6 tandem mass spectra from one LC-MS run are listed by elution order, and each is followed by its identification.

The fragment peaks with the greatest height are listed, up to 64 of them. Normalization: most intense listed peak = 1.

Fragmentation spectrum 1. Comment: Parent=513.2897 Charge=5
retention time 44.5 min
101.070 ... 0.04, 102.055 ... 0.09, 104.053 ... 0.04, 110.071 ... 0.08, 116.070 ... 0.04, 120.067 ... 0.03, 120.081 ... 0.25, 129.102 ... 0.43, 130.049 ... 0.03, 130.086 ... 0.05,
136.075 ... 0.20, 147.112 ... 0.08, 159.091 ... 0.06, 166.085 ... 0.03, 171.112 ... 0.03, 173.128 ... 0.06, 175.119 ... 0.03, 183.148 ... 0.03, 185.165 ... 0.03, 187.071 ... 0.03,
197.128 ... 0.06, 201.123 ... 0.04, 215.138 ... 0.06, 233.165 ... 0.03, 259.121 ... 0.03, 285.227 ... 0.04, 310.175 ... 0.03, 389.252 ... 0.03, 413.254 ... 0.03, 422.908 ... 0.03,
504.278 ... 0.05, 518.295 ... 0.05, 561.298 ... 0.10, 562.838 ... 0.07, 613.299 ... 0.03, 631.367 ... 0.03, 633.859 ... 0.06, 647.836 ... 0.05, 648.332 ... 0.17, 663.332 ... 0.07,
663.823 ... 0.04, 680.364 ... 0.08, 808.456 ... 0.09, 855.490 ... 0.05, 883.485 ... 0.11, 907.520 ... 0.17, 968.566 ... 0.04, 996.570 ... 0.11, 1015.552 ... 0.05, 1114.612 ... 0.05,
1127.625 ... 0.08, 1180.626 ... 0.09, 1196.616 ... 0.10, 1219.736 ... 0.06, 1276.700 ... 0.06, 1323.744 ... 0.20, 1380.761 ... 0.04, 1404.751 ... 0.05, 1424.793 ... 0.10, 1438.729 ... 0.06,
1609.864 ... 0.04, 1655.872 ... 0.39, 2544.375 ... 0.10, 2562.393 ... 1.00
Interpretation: RRSVPTWLKLTSDDVKEQIYK
Reliability: 0.90
Runners-up: none
Precursor error: +6.1 ppm | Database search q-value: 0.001 | Protein: Small ribosomal subunit protein uS15 (Rps13, P62301) | Stretches of unproven order: R1-W7, T11-D14, E17-I19
Peak assignments: 147.112 -> y1 | 310.175 -> y2 | 680.364 -> y5 | 808.456 -> y6 | 907.520 -> y7 | 663.332 -> y11²⁺ | 1438.729 -> y12 | 883.485 -> b7 | 996.570 -> b8 | 562.838 -> b9²⁺ | 413.254 -> b10³⁺ | 1655.872 -> b14 | 129.102 -> y1-H2O | 130.086 -> y1-NH3 | 1219.736 -> b10-H2O | 855.490 -> a7 | 2562.393 -> p | 101.070 -> imm Q | 102.055 -> imm E | 136.075 -> imm Y | 159.091 -> imm W

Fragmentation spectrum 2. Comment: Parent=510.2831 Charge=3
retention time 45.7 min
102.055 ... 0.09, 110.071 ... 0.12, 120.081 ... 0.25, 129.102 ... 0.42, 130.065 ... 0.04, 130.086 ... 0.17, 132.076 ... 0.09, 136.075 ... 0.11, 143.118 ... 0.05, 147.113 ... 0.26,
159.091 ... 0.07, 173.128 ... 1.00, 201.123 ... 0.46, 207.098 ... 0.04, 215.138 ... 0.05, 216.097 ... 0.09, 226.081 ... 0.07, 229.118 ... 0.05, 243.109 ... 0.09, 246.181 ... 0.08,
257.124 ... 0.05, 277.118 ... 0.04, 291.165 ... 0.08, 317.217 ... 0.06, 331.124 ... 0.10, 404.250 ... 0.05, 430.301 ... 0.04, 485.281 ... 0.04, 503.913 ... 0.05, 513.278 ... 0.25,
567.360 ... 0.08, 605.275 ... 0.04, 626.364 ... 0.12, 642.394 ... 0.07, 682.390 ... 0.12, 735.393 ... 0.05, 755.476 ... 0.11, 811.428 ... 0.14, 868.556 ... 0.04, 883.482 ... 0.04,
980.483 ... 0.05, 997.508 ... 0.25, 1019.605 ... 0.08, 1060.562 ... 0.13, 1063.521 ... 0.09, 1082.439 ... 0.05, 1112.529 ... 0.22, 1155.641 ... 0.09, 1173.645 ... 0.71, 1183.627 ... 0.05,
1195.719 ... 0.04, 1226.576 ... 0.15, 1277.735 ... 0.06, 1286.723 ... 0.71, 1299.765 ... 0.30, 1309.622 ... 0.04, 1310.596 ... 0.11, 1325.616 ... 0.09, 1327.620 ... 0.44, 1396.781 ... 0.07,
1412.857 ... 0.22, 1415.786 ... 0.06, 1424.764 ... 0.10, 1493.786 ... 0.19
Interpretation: NQILRIEEELGSK
Reliability: 0.99
Runners-up: none
Precursor error: +1.2 ppm | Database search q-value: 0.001 | Protein: Alpha-enolase (Eno1, P17182) | Stretches of unproven order: N1-Q2, R5-E9, G11-S12
Peak assignments: 147.113 -> y1 | 291.165 -> y3 | 404.250 -> y4 | 1060.562 -> y9 | 1173.645 -> y10 | 1286.723 -> y11 | 243.109 -> b2 | 129.102 -> y1-H2O | 130.086 -> y1-NH3 | 1155.641 -> y10-H2O | 1396.781 -> y12-H2O | 226.081 -> b2-NH3 | 102.055 -> imm E

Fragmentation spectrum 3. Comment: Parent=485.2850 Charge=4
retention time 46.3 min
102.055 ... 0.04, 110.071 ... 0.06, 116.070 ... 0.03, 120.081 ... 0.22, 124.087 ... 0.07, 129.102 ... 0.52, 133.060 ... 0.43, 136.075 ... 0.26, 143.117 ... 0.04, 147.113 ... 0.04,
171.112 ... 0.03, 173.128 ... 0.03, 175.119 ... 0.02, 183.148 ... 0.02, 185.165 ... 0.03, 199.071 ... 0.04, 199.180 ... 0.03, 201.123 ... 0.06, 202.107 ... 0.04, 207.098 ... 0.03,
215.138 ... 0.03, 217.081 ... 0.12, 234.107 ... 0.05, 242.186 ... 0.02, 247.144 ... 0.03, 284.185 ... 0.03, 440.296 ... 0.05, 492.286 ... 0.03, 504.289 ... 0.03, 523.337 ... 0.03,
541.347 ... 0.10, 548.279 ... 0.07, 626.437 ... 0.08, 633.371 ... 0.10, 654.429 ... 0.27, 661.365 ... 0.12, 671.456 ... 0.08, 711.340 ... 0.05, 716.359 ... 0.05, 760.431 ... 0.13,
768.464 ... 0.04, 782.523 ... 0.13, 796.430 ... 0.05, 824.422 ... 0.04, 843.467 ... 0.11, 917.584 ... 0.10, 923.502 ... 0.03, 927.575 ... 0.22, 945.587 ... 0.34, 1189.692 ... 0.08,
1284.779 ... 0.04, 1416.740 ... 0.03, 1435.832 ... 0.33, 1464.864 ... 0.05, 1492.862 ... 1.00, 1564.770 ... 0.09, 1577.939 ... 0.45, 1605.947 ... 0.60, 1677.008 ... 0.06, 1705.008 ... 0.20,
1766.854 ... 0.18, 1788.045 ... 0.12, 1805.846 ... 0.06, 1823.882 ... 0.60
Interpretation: RGILTLKYPIEHGIITN
Reliability: 0.99
Runners-up: none
Precursor error: +0.5 ppm | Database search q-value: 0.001 | Stretches of unproven order: R1-L4, P9-E11, H12-I15
Peak assignments: 133.060 -> y1 | 234.107 -> y2 | 440.296 -> b4 | 541.347 -> b5 | 654.429 -> b6 | 782.523 -> b7 | 945.587 -> b8 | 1284.779 -> b11 | 1705.008 -> b15 | 217.081 -> y2-NH3 | 523.337 -> b5-H2O | 927.575 -> b8-H2O | 1788.045 -> b16-H2O | 626.437 -> a6 | 1677.008 -> a15 | 102.055 -> imm E | 110.071 -> imm H | 136.075 -> imm Y

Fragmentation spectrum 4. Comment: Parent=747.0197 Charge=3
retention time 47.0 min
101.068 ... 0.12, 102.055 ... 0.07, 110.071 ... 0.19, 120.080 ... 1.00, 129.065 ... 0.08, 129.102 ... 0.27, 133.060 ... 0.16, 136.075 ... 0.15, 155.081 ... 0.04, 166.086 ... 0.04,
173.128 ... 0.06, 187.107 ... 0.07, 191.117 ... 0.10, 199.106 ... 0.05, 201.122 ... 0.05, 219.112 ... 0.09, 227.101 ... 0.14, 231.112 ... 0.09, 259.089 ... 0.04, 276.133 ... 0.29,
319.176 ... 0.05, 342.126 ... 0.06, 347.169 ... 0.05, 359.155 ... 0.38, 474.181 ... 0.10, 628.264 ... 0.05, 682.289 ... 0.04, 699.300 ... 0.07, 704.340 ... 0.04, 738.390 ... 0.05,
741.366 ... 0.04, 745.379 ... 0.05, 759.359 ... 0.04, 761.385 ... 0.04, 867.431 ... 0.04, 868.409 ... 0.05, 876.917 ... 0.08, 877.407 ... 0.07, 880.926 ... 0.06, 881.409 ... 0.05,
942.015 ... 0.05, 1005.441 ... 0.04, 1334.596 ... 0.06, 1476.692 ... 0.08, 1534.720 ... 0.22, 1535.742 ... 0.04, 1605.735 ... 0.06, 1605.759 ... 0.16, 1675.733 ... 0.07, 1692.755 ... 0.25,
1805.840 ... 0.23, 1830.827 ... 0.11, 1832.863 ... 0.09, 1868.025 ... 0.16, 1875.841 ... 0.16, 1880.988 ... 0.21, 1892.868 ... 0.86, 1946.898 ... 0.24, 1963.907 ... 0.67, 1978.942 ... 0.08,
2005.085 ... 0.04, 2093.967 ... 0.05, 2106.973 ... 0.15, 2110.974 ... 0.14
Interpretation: GAFASLSELHC(+57.02)DKLHVDPEN
Reliability: 0.99
Runners-up: none
Precursor error: -0.1 ppm | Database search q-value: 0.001 | Protein: Hemoglobin fetal subunit beta (P02081) | Stretches of unproven order: G1-A2, L9-V16, P18-E19
Peak assignments: 133.060 -> y1 | 359.155 -> y3 | 474.181 -> y4 | 1476.692 -> y12 | 1605.735 -> y13 | 1692.755 -> y14 | 1805.840 -> y15 | 1892.868 -> y16 | 1963.907 -> y17 | 2110.974 -> y18 | 129.065 -> b2 | 276.133 -> b3 | 347.169 -> b4 | 2106.973 -> b19 | 342.126 -> y3-NH3 | 1675.733 -> y14-NH3 | 1875.841 -> y16-NH3 | 1946.898 -> y17-NH3 | 2093.967 -> y18-NH3 | 319.176 -> a4 | 173.128 -> internal SL-CO | 191.117 -> internal AF-CO | 199.106 -> internal PE-CO | 201.122 -> internal SL | 219.112 -> internal AF | 227.101 -> internal PE | 102.055 -> imm E | 110.071 -> imm H | 120.080 -> imm F

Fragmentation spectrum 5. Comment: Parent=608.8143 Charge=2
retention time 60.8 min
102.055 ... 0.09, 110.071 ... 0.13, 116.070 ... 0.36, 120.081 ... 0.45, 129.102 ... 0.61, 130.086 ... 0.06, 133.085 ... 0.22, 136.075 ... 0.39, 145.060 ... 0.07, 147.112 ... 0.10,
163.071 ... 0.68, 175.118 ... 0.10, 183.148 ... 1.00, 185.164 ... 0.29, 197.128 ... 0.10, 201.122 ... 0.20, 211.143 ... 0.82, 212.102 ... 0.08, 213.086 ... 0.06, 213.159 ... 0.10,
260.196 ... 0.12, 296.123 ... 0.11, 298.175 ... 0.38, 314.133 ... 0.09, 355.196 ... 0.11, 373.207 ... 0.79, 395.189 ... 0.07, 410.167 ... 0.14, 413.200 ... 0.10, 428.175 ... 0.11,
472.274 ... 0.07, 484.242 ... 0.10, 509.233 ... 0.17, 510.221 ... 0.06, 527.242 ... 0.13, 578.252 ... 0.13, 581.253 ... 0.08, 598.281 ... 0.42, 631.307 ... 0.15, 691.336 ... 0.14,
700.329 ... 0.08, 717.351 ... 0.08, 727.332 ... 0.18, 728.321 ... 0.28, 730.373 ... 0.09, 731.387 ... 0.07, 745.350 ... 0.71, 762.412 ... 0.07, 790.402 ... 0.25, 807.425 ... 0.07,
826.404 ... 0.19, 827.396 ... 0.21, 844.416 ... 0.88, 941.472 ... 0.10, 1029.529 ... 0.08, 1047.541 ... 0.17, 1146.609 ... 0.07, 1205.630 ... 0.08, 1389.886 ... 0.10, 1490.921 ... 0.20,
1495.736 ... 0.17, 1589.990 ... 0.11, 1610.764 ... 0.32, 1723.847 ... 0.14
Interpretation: NPDTVAFVPISG
Reliability: 0.99
Runners-up: none
Precursor error: +0.4 ppm | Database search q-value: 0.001 | Protein: Elongation factor 1-alpha 1 (Eef1a1, P10126) | Stretches of unproven order: N1-P2, D3-T4, S11-G12
Peak assignments: 163.071 -> y2 | 373.207 -> y4 | 472.274 -> y5 | 212.102 -> b2 | 428.175 -> b4 | 527.242 -> b5 | 598.281 -> b6 | 745.350 -> b7 | 844.416 -> b8 | 941.472 -> b9 | 145.060 -> y2-H2O | 355.196 -> y4-H2O | 410.167 -> b4-H2O | 509.233 -> b5-H2O | 510.221 -> b5-NH3 | 581.253 -> b6-NH3 | 727.332 -> b7-H2O | 728.321 -> b7-NH3 | 826.404 -> b8-H2O | 827.396 -> b8-NH3 | 717.351 -> a7 | 183.148 -> internal PI-CO | 197.128 -> internal VP | 201.122 -> internal TV | 211.143 -> internal PI | 213.086 -> internal PD | 296.123 -> internal PDT-H2O | 298.175 -> internal PIS | 314.133 -> internal PDT | 413.200 -> internal PDTV | 484.242 -> internal PDTVA | 631.307 -> internal PDTVAF | 120.081 -> imm F

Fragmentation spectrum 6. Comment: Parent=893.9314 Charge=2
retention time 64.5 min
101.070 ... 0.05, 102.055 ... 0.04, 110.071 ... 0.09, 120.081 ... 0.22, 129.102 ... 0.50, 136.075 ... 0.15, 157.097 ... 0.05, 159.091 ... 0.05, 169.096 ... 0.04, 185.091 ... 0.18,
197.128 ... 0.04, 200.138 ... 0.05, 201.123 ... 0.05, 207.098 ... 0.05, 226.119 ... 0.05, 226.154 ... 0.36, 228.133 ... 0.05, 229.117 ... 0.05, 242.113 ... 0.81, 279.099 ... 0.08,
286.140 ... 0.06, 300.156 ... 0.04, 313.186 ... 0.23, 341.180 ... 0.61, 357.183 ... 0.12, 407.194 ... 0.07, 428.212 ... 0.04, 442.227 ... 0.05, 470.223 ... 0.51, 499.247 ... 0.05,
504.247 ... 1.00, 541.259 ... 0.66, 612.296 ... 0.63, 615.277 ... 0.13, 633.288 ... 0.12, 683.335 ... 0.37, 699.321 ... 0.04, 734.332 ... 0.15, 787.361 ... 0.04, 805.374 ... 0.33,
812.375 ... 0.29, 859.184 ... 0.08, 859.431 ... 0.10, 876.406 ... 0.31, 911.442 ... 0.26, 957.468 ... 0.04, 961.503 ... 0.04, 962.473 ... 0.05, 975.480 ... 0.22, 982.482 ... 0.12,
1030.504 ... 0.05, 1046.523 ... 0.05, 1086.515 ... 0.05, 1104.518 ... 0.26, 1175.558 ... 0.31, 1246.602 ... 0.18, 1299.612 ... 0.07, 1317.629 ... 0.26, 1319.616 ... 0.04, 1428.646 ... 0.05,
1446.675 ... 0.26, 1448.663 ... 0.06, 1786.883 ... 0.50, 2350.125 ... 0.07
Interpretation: (+42.01)-AAGVEAAAEVAATEPKME
Reliability: 0.99
Runners-up: none
Precursor error: +1.5 ppm | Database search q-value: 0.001 | Protein: Heterogeneous nuclear ribonucleoprotein M (Hnrnpm, Q9D0E1) | Stretches of unproven order: A1-A2, M17-E18
Peak assignments: 279.099 -> y2 | 407.194 -> y3 | 504.247 -> y4 | 633.288 -> y5 | 734.332 -> y6 | 805.374 -> y7 | 876.406 -> y8 | 975.480 -> y9 | 1104.518 -> y10 | 1175.558 -> y11 | 1246.602 -> y12 | 1317.629 -> y13 | 1446.675 -> y14 | 185.091 -> b2 | 242.113 -> b3 | 341.180 -> b4 | 470.223 -> b5 | 541.259 -> b6 | 612.296 -> b7 | 683.335 -> b8 | 812.375 -> b9 | 911.442 -> b10 | 982.482 -> b11 | 615.277 -> y5-H2O | 787.361 -> y7-H2O | 957.468 -> y9-H2O | 1086.515 -> y10-H2O | 1299.612 -> y13-H2O | 157.097 -> a2 | 313.186 -> a4 | 442.227 -> a5 | 201.123 -> internal VE-CO | 226.154 -> internal PK | 228.133 -> internal AGV | 229.117 -> internal VE | 286.140 -> internal GVE | 300.156 -> internal VEA | 102.055 -> imm E

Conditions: Sample origin: Mus musculus. Protease digestion: not performed. Acquisition instrument: Q Exactive.